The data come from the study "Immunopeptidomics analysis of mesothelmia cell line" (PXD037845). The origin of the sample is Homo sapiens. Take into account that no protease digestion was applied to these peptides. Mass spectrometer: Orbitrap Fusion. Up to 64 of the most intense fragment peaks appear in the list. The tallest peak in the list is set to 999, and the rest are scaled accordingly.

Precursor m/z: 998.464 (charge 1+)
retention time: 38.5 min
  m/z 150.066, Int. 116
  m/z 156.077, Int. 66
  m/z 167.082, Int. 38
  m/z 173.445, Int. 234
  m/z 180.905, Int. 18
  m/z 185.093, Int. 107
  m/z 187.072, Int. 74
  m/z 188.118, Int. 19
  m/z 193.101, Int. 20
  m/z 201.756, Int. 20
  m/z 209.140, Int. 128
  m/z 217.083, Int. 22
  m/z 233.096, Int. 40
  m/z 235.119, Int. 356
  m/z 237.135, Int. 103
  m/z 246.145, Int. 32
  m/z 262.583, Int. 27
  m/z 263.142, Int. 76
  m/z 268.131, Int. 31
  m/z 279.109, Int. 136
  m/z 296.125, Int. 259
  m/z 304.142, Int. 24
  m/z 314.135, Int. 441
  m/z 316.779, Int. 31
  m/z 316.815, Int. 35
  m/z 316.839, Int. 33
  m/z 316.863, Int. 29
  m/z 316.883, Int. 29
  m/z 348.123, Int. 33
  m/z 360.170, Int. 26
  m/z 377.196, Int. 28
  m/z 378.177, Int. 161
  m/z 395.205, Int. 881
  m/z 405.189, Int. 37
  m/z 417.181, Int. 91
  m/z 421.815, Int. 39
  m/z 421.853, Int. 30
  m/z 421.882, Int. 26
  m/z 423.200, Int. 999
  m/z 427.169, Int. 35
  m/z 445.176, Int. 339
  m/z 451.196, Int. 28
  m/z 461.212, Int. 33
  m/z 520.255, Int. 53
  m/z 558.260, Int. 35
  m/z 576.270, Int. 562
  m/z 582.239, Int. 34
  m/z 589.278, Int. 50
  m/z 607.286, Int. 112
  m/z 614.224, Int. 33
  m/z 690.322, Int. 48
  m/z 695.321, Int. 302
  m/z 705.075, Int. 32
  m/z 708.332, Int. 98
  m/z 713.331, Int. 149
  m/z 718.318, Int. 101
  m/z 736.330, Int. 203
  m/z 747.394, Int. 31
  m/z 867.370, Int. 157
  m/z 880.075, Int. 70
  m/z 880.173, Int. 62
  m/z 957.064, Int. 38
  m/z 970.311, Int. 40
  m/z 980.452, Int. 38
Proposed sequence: GEVHPSEMI
Probability correct: 99%
PTMs: none | Monoisotopic mass: 997.4539 Da | Cleavages seen: 7 of 8 | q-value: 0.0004 | Protein match: DNA-dependent protein kinase catalytic subunit (PRKDC, P78527) | Position in protein: 182-190 | Neutral mass: 997.457 Da | Stretches of unproven order: G1-E2
Annotated peaks: 263.142 = y2 +MI, 576.270 = y5 +PSE, 713.331 = y6 +H, 187.072 = b2 +GE, 423.200 = b4 +VH, 520.255 = b5 +P, 607.286 = b6 +S, 736.330 = b7 +E, 867.370 = b8 +M, 461.212 = y4-18, 558.260 = y5-18, 695.321 = y6-18, 405.189 = b4-18, 589.278 = b6-18, 718.318 = b7-18, 395.205 = a4, 708.332 = a7, 980.452 = precursor-18, 296.125 = int PSE-18, 314.135 = int PSE, 348.123 = int SEM, 445.176 = int PSEM, 451.196 = int HPSE